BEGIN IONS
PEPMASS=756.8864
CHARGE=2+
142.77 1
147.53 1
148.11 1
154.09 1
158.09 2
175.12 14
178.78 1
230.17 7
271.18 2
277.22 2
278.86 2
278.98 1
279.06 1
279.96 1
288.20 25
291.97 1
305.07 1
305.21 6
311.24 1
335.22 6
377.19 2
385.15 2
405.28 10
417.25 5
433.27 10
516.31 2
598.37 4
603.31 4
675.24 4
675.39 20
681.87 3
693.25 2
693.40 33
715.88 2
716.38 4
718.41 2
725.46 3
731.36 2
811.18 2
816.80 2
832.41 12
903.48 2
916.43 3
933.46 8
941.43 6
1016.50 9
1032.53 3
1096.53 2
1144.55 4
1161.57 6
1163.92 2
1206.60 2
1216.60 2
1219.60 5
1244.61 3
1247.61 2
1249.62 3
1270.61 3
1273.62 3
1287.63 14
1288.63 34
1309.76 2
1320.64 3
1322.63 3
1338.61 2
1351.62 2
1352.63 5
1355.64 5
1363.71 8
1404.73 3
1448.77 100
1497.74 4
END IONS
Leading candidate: [TMTpro]-QM[Oxidation]TTQGEELR (secure, 99%)
Modified residues: a TMTpro tag on the N-terminus and oxidation on M2
Calculated monoisotopic mass: 1511.7574 Da
Explained intensity: 29%
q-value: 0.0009
Protein: Golgin subfamily A member 4 (Golga4, Q91VW5)
Location: 413-422
Taxon: Mus musculus
Precursor neutral mass: 1511.758 Da
Identified fragments: y1-NH3 at 158.09, y1 at 175.12, y2-NH3 at 271.18, y2 at 288.20, intact tag at 305.21, a1 at 405.28, y3 at 417.25, b1 at 433.27, b2-CH4SO at 516.31, y5 at 603.31, b4-CH4SO at 718.41, y6 at 731.36, y7 at 832.41, b6-CH4SO at 903.48, y8-NH3 at 916.43, y8 at 933.46, y9-CH4SO at 1016.50, b7-CH4SO at 1032.53, b7 at 1096.53, b8-CH4SO at 1161.57, b9-H2O at 1320.64

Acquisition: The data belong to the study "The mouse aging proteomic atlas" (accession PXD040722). The sample originates from Mus musculus. Conditions of this sample: strain: C57BL/6J; genotype: wild type; mixed in run: ages 6, 15, 24 and 30 months. The digest was prepared with trypsin. Instrument of acquisition: Orbitrap Fusion Lumos.